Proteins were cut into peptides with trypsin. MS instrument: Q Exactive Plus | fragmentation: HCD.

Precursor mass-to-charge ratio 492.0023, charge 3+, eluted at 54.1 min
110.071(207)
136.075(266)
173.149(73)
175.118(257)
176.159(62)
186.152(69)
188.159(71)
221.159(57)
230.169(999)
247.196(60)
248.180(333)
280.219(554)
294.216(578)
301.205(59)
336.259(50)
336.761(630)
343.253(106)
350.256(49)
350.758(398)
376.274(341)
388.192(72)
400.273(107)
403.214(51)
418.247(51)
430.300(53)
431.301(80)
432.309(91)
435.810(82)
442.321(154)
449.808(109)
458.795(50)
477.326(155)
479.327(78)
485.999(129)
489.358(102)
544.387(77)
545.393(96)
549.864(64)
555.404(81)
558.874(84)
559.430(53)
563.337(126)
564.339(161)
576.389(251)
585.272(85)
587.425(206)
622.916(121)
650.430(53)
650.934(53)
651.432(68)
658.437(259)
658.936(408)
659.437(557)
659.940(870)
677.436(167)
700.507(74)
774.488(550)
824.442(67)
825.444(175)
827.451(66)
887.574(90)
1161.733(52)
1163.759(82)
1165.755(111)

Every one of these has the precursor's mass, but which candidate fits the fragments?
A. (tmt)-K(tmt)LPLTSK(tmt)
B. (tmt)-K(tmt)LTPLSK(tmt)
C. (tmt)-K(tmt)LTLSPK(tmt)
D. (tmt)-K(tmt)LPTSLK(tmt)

D fits best. Count the b and y ions that match: 9 for A, 10 for B, 8 for C and 12 for D.

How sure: near certain
What each peak is: intact tag at 230.169, b1 2+ at 294.216, b2 2+ at 350.758, y1 at 376.274, b4 2+ at 449.808, precursor-H2O 3+ at 485.999, y2 at 489.358, b6 2+ at 549.864, a1 at 559.430, y3 at 576.389, b1 at 587.425, y4 at 677.436, b2 at 700.507, y5 at 774.488, y6 at 887.574